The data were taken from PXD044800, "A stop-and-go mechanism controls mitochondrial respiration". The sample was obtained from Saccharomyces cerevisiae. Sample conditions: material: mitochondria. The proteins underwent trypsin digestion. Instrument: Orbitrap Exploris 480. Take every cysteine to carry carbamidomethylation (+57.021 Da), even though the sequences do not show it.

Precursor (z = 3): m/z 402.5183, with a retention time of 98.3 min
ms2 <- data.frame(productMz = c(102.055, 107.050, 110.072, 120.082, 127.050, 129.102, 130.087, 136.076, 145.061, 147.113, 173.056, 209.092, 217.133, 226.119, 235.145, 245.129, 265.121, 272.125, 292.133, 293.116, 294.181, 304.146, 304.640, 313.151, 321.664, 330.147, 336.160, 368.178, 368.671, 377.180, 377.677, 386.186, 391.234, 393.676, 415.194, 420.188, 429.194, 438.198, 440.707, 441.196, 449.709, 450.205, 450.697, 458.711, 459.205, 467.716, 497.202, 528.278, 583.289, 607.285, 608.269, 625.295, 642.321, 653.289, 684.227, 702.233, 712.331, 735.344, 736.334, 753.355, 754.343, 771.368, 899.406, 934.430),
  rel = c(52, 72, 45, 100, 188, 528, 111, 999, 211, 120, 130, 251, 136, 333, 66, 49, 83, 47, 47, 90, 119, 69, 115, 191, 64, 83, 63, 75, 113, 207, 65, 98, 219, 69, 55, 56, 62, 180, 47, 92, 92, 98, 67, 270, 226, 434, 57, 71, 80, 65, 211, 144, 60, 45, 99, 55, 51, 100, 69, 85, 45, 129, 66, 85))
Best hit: none found